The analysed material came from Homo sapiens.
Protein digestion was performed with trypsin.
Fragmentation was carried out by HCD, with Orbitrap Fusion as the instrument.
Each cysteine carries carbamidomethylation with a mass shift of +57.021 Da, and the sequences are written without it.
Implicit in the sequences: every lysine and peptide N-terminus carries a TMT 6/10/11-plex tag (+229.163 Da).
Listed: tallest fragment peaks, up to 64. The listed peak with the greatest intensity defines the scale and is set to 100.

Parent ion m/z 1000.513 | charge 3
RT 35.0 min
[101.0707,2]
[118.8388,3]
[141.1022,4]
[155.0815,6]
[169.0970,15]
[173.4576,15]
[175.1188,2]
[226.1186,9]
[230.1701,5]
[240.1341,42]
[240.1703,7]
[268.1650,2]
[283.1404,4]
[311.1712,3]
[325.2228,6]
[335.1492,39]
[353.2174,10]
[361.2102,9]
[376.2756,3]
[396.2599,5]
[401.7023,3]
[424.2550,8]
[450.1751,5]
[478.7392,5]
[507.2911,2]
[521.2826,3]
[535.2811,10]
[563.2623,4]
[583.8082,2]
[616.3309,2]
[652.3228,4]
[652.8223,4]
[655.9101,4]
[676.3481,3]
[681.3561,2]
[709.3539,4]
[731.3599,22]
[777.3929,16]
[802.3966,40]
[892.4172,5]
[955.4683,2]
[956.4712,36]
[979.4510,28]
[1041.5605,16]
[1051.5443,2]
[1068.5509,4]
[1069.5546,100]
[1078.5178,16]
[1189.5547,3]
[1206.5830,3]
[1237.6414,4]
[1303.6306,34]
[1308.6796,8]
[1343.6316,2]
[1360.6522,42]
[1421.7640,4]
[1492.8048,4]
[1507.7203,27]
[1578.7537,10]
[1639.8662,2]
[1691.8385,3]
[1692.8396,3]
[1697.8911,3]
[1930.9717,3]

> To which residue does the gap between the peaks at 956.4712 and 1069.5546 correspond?
The difference is 113.0834, which corresponds to leucine or isoleucine (L/I), residue mass 113.0841.

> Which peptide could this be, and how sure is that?
MPGTDAPGIPAALAFGPQVSDTLLDCR [99%]

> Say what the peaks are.
- 175.1188: y1
- 335.1492: y2
- 450.1751: y3
- 563.2623: y4
- 676.3481: y5
- 777.3929: y6
- 892.4172: y7
- 979.4510: y8
- 1078.5178: y9
- 1206.5830: y10
- 1303.6306: y11
- 652.3228: y11 2+
- 1360.6522: y12
- 1507.7203: y13
- 1578.7537: y14
- 1691.8385: y15
- 1930.9717: y18
- 361.2102: b1
- 616.3309: b4
- 731.3599: b5
- 802.3966: b6
- 956.4712: b8
- 1069.5546: b9
- 1237.6414: b11
- 1308.6796: b12
- 1421.7640: b13
- 1492.8048: b14
- 1639.8662: b15
- 1189.5547: y10-NH3
- 1343.6316: y12-NH3
- 1051.5443: b9-H2O
- 1041.5605: a9
- 141.1022: internal AP-CO
- 155.0815: internal PG
- 169.0970: internal AP
- 226.1186: internal PQ
- 240.1341: internal PAA
- 268.1650: internal PGI
- 283.1404: internal GPQ
- 353.2174: internal IPAA
- 424.2550: internal PAALA
- 507.2911: internal PGIPAA
- 101.0707: immonium Q
- 230.1701: intact tag
- 652.8223: y11 2+ iso1
- 1692.8396: y15 iso1

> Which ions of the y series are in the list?
y1, y2, y3, y4, y5, y6, y7, y8, y9, y10, y11, y12, y13, y14, y15 and y18.